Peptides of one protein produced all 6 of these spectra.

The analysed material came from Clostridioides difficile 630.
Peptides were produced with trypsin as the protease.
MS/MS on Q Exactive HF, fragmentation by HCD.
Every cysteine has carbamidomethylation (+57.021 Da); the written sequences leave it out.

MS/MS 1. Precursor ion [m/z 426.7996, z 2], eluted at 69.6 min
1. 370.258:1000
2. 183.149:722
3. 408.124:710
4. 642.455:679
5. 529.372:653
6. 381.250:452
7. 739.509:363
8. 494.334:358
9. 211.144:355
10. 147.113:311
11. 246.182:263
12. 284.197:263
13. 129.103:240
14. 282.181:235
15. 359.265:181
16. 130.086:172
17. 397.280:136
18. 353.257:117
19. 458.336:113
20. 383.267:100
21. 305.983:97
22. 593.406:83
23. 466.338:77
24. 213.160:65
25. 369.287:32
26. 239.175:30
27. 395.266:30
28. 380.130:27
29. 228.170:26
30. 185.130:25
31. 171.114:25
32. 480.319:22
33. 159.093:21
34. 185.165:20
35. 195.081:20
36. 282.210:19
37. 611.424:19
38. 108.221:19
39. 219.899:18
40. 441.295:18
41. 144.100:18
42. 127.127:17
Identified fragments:
y1-H2O: 129.103
y1-NH3: 130.086
y1: 147.113
int. AV: 171.114
a2: 183.149
int. LA: 185.130
int. VI-CO: 185.165
b2: 211.144
int. VI: 213.160
y2-H2O: 228.170
y2: 246.182
int. PLA: 282.181
int. LAV: 284.197
y3: 359.265
y7++: 370.258
int. PLAV: 381.250
int. AVIV: 383.267
b4: 395.266
int. LAVI: 397.280
y4: 458.336
a5: 466.338
b5: 494.334
y5: 529.372
int. PLAVIV: 593.406
y6: 642.455
y7: 739.509
Interpretation: LPLAVIVK
Confidence in the match: very strong, 99%

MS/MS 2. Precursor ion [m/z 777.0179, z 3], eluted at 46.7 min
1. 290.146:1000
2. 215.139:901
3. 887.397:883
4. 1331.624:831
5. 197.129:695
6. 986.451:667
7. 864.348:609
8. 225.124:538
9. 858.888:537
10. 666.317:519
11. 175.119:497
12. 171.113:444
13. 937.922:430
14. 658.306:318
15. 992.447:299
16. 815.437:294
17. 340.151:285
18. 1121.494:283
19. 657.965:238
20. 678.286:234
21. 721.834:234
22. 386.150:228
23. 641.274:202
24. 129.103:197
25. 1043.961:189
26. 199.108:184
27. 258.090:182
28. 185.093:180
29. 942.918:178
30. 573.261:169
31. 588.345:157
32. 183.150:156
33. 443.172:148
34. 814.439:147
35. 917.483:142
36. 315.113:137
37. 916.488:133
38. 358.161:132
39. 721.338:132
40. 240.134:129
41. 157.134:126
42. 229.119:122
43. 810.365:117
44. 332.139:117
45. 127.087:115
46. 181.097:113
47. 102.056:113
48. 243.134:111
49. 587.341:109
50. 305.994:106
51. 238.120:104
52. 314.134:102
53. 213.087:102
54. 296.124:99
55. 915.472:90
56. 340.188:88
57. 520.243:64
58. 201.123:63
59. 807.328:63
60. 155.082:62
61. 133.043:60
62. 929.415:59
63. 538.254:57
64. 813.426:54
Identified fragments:
a1: 102.056
int. GP-CO: 127.087
imm. C(cam): 133.043
int. GP: 155.082
int. PT-CO: 171.113
y1: 175.119
int. PT-H2O: 181.097
int. DP-CO: 185.093
int. PT: 199.108
int. LD-CO: 201.123
int. DP: 213.087
a2: 215.139
b2-H2O: 225.124
int. LD: 229.119
b2: 243.134
int. PC: 258.090
y2: 290.146
int. DPT-H2O: 296.124
int. DPT: 314.134
int. GPC: 315.113
b3-H2O: 340.151
int. PIE: 340.188
b3: 358.161
int. PCQ: 386.150
int. GPCQ: 443.172
b5-H2O: 538.254
int. PTGPCQ: 641.274
y17+++: 657.965
y17+++ iso1: 658.306
y11++: 666.317
y5: 678.286
y12-H2O++: 721.338
y12-NH3++: 721.834
y6: 807.328
y13++: 810.365
y14++: 858.888
y7: 864.348
y15++: 887.397
y16-NH3++: 929.415
y16++: 937.922
y17++: 986.451
y8: 992.447
y18++: 1043.961
y9: 1121.494
y11: 1331.624
Interpretation: ELDPTGPCQPIEKGECLDDR
Confidence in the match: very strong, 99%

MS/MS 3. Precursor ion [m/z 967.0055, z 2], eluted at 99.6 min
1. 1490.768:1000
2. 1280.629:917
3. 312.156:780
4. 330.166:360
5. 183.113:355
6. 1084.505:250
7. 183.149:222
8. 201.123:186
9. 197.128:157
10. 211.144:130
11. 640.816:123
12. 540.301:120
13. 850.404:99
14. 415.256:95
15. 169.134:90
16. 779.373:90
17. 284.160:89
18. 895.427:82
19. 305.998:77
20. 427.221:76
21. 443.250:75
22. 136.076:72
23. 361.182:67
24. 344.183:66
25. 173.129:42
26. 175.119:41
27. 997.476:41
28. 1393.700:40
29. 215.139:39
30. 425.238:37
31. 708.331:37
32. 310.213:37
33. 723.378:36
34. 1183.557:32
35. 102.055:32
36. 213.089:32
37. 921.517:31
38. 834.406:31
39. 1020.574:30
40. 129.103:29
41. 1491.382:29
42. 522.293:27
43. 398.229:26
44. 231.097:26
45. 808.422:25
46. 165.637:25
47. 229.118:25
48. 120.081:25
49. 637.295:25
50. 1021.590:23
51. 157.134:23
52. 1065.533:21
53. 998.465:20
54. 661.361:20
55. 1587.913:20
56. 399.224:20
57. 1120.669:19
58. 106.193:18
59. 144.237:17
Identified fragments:
imm. E: 102.055
imm. F: 120.081
int. PV-CO: 169.134
a2: 173.129
y1: 175.119
b2-H2O: 183.113
int. IP-CO: 183.149
int. PV: 197.128
b2: 201.123
int. IP: 211.144
int. TE-H2O: 213.089
int. TE: 231.097
int. PVS: 284.160
int. IPV: 310.213
b3-H2O: 312.156
b3: 330.166
int. TEI: 344.183
y3: 361.182
a4: 415.256
b4-H2O: 425.238
b4: 443.250
b5-H2O: 522.293
b5: 540.301
y5: 637.295
y12++: 640.816
y6: 708.331
y7: 779.373
y8: 850.404
y9: 997.476
y10: 1084.505
y12: 1280.629
y13: 1393.700
y14: 1490.768
Interpretation: VTEIPIPVSFAAAFEGER
Confidence in the match: very strong, 99%

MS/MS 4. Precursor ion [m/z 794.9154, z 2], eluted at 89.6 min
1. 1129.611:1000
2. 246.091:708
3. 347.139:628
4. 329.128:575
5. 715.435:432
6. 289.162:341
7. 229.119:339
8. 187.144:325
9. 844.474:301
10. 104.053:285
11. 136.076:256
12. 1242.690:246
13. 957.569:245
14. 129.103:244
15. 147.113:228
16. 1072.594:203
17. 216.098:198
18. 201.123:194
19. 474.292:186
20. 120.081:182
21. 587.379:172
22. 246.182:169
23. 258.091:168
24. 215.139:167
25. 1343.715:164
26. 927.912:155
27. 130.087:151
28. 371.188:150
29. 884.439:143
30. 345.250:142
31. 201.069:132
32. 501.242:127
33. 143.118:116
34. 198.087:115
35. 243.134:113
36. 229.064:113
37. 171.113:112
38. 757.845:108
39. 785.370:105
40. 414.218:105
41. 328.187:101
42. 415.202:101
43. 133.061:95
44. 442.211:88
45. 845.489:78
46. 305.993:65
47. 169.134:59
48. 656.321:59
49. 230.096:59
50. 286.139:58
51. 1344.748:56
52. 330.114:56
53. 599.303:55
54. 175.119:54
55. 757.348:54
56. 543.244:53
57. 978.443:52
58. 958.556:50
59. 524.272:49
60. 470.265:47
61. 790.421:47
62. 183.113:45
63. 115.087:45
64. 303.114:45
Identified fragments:
imm. M: 104.053
y1-H2O: 129.103
y1-NH3: 130.087
int. LG-CO: 143.118
y1: 147.113
int. LG: 171.113
int. TL-CO: 187.144
int. NT-H2O: 198.087
int. DL-CO: 201.123
int. TL: 215.139
int. NT: 216.098
b2-NH3: 229.064
int. DL: 229.119
int. LE: 243.134
b2: 246.091
y2: 246.182
int. LGD: 286.139
int. EVV: 328.187
b3-H2O: 329.128
b3-NH3: 330.114
y3: 345.250
b3: 347.139
b4-H2O: 442.211
y4: 474.292
y5: 587.379
y7: 715.435
y8: 844.474
y9: 957.569
y10: 1072.594
y11: 1129.611
y12: 1242.690
Interpretation: MNTLGDLEGALEVVK
Confidence in the match: very strong, 99%

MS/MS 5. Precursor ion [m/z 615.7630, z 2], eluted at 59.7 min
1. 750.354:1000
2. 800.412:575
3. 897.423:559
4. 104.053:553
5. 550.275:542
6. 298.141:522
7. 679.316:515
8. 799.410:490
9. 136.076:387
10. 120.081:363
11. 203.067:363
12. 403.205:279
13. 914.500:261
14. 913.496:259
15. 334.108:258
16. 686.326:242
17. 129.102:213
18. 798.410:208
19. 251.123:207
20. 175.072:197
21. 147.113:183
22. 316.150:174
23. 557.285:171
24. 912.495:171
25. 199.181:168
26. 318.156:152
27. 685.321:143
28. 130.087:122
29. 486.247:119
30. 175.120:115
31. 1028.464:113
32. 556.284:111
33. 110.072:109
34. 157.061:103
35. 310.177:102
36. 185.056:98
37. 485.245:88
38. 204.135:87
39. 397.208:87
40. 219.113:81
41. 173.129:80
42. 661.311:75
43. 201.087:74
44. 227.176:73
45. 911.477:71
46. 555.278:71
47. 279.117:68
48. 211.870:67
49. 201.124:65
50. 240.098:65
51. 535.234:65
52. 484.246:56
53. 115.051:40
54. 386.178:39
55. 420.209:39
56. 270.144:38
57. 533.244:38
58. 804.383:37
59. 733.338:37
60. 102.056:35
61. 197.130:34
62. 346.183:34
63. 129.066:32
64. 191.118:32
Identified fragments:
imm. E: 102.056
imm. M: 104.053
int. GG: 115.051
imm. F: 120.081
a2: 175.072
y1: 175.120
b2-H2O: 185.056
int. FA-CO: 191.118
int. AE: 201.087
b2: 203.067
int. FA: 219.113
int. MF-CO: 251.123
int. MF: 279.117
b3: 334.108
y3: 346.183
y4-NH3: 386.178
y4: 403.205
y5-NH3: 533.244
y5: 550.275
y6-H2O: 661.311
y6: 679.316
y7: 750.354
y8: 897.423
y9: 1028.464
Interpretation: SDMFAEFGGNR
Confidence in the match: very strong, 99%

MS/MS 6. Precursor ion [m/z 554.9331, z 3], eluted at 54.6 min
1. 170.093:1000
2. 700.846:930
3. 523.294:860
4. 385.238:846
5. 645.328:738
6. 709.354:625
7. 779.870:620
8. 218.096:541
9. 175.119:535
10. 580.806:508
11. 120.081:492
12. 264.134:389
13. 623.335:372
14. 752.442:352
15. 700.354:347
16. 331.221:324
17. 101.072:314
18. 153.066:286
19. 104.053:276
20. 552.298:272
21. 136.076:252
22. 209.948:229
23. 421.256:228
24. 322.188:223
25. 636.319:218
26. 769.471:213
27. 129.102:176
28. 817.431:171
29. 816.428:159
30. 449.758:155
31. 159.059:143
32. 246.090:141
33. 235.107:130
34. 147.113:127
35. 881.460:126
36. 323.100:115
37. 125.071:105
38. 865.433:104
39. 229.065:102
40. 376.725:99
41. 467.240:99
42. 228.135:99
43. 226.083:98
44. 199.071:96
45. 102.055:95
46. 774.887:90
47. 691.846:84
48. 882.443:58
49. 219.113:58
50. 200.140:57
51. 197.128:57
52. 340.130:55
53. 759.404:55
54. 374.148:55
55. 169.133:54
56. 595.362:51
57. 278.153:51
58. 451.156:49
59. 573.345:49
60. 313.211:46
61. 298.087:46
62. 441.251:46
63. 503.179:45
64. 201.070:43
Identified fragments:
imm. Q: 101.072
imm. E: 102.055
imm. M: 104.053
imm. F: 120.081
int. PV-CO: 169.133
y1: 175.119
int. PV: 197.128
a2: 218.096
b2-NH3: 229.065
b2: 246.090
y2-H2O: 313.211
y2: 331.221
b3: 374.148
y6-NH3++: 376.725
y6++: 385.238
y7-NH3++: 441.251
y7++: 449.758
y8++: 523.294
y4: 573.345
y9++: 580.806
y10-H2O++: 636.319
y10++: 645.328
y11-H2O++: 700.354
y11-NH3++: 700.846
y11++: 709.354
y6-NH3: 752.442
y6: 769.471
y12++: 774.887
Interpretation: NMQEDFEPVLERR
Confidence in the match: very strong, 99%

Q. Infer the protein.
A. CO-methylating acetyl-CoA synthase (CD630_07280, Q189S5).

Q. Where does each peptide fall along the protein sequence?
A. MNTLGDLEGALEVVK (55-69), VTEIPIPVSFAAAFEGER (292-309), SDMFAEFGGNR (313-323), LPLAVIVK (361-368), NMQEDFEPVLERR (373-385), ELDPTGPCQPIEKGECLDDR (520-539).

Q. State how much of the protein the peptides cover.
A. Out of 708 residues, 85; that is 12%.